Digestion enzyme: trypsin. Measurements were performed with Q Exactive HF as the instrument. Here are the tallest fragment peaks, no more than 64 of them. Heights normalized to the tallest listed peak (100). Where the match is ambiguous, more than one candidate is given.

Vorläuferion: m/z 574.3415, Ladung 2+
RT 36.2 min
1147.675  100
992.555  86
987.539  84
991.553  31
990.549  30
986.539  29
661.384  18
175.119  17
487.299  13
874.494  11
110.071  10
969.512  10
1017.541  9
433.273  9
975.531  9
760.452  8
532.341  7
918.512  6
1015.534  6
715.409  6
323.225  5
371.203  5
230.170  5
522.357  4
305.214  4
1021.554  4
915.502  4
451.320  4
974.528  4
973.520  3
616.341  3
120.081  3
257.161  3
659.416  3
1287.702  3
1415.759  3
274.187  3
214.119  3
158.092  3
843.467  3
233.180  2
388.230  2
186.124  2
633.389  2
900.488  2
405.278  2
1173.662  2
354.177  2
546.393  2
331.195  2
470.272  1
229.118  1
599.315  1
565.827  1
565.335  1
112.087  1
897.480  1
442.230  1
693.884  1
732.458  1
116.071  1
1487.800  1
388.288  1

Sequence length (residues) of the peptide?
7 residues in total.

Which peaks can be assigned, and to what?
m/z 175.119: y1 +R
m/z 274.187: y2 +V
m/z 388.230: y3 +N
m/z 487.299: y4 +V
m/z 616.341: y5 +E
m/z 715.409: y6 +V
m/z 433.273: b1 +(+304.21)-Q
m/z 532.341: b2 +V
m/z 661.384: b3 +E
m/z 760.452: b4 +V
m/z 874.494: b5 +N
m/z 158.092: y1-NH3
m/z 257.161: y2-NH3
m/z 371.203: y3-NH3
m/z 470.272: y4-NH3
m/z 599.315: y5-NH3
m/z 405.278: a1
m/z 633.389: a3
m/z 732.458: a4
m/z 565.335: precursor-H2O++
m/z 565.827: precursor-NH3++
m/z 1147.675: precursor
m/z 112.087: imm. R-NH3
m/z 305.214: intact tag

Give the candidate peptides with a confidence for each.
(+304.21)-QVEVNVR, 0.99

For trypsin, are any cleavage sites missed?
There are none.

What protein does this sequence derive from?
Hepatocyte growth factor-regulated tyrosine kinase substrate (Hgs, Q9JJ50), residues 99 to 105.

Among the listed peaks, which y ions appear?
y1, y2, y3, y4, y5 and y6.

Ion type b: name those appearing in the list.
b1, b2, b3, b4 and b5.